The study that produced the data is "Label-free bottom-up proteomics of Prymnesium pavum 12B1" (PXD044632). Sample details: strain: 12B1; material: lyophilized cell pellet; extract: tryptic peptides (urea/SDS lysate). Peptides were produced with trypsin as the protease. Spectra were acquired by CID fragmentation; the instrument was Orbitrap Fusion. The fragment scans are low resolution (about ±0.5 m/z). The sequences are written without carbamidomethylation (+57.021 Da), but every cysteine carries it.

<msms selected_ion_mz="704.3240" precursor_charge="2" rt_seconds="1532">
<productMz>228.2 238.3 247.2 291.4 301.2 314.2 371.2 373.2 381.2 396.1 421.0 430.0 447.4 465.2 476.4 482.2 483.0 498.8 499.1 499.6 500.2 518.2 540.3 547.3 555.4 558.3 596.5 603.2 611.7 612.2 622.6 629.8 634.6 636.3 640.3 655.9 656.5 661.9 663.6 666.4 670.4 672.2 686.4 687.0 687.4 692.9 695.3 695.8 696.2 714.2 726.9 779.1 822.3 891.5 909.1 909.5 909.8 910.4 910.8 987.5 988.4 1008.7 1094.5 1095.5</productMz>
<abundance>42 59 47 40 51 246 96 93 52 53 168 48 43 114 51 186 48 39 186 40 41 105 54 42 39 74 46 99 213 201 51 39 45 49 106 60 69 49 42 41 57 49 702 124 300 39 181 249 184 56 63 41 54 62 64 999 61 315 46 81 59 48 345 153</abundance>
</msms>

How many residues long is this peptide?
It has 14 residues.

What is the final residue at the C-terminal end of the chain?
It is lysine (K).

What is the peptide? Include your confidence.
* NAQGQPAEGSSFSK - 99%

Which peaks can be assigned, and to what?
y9 at 909.5; y11 at 1094.5; b3 at 314.2; y12++ at 611.7; b5 at 499.1; b5-NH3 at 482.2; precursor-NH3++ at 696.2; precursor-H2O++ at 695.3; y11 isotope at 1095.5; b4 at 371.2; y9-H2O at 891.5; y3 at 381.2; b5-NH3 isotope at 483.0; y5 at 555.4